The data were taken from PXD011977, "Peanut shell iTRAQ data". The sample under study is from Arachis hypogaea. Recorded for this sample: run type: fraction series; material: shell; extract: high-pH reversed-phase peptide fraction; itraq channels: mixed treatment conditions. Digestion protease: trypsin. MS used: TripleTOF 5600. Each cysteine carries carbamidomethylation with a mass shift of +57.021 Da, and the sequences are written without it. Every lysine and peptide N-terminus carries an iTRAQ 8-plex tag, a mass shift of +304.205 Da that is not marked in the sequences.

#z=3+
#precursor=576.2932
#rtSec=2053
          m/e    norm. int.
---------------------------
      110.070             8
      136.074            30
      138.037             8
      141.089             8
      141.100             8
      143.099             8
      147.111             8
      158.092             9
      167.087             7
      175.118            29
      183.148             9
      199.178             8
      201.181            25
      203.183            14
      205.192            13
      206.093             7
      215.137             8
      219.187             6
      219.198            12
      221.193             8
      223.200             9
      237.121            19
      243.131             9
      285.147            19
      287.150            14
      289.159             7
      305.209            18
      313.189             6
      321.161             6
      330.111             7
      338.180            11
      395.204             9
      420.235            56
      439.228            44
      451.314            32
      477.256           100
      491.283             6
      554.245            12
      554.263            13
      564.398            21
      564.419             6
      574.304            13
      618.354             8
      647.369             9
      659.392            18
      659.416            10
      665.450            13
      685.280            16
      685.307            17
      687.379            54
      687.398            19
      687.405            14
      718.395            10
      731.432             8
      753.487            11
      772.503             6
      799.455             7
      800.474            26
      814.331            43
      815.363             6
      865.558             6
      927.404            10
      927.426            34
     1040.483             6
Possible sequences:
1) N[+0.9840]GPLILEMDTYR: 0.50
2) N[+0.9840]GPIILEMDTYR: 0.50
I/L variants: identical fragment masses.
Peak assignments under the best match:
175.118 → y_1+
338.180 → y_2+
439.228 → y_3+
554.263 → y_4+
685.307 → y_5+
814.331 → y_6+
927.426 → y_7+
1040.483 → y_8+
420.235 → b_1+
477.256 → b_2+
574.304 → b_3+
687.398 → b_4+
800.474 → b_5+
158.092 → y_1-NH3+
321.161 → y_2-NH3+
659.392 → a_4+
215.137 → int. LE-CO
243.131 → int. LE
136.074 → immonium Y
305.209 → tag ion